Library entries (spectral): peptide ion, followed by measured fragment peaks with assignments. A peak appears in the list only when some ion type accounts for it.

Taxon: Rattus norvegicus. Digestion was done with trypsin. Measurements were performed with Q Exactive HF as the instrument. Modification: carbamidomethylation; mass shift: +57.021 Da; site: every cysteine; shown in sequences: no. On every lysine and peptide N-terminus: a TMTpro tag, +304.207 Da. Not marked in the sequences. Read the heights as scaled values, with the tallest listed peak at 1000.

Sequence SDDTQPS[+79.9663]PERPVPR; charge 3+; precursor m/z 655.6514
112.087  110 imm(R-NH3)
175.119  312 y1
255.145  140 y2-NH3
272.171  491 y2
305.214  67 cleaved tag
468.292  279 y4
507.274  70 b2
622.299  309 b3
624.393  173 y5
723.346  159 b4
823.410  71 a5
833.463  65 y7-NH3
850.487  426 y7
851.405  198 b5
1016.562  401 y9-H3PO4
1245.659  1000 y11-H3PO4
1360.694  295 y12-H3PO4
How sure: near certain

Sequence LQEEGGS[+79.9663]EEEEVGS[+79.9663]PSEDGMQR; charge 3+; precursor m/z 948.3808
175.119  87 y1
241.082  98 internal EE-H2O
259.092  123 internal EE
303.177  45 y2
305.214  34 cleaved tag
418.298  149 b1
491.239  277 y4
546.357  189 b2
606.265  130 y5
675.399  216 b3
735.308  92 y6
776.447  50 a4
804.441  420 b4
822.340  135 y7
861.463  198 b5
918.483  115 b6
919.392  595 y8
987.505  105 b7-H3PO4
988.414  230 y9-H3PO4
1045.435  1000 y10-H3PO4
1116.548  444 b8-H3PO4
1143.411  118 y10
1144.505  172 y11-H3PO4
1245.590  450 b9-H3PO4
1273.545  77 y12-H3PO4
1343.566  40 b9
1374.633  241 b10-H3PO4
1402.590  45 y13-H3PO4
1503.676  136 b11-H3PO4
How sure: near certain